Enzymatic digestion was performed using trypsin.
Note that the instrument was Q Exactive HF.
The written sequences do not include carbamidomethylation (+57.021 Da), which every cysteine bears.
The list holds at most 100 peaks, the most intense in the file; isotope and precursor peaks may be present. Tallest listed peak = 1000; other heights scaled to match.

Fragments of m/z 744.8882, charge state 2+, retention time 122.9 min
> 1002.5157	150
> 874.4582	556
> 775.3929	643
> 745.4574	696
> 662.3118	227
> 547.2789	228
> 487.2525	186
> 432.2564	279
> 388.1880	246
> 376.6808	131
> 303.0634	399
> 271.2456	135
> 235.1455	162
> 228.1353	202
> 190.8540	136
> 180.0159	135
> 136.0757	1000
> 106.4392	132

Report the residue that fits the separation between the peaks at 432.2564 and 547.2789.
It works out to 115.0225, which fits aspartate (D) (residue mass 115.0269).

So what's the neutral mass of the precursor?
The calculation (m/z − 1.00728) × 2 returns 1487.762 Da.

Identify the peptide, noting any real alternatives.
  (-17.03)-QIYVQVIDDLSGR: confident, 99%

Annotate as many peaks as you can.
[(136.0757, "immonium Y"), (228.1353, "int. VQ"), (388.1880, "b3"), (432.2564, "y4"), (487.2525, "b4"), (547.2789, "y5"), (662.3118, "y6"), (775.3929, "y7"), (874.4582, "y8"), (1002.5157, "y9")]

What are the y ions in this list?
y4, y5, y6, y7, y8 and y9.

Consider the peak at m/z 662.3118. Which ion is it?
m/z: 662.3118 | Ion: y6 | Description: the last 6 residues (DDLSGR), charge 1+

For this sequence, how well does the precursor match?
Taking 744.8883 as the calculated m/z, the error equals -0.1 ppm.

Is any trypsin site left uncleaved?
No, none.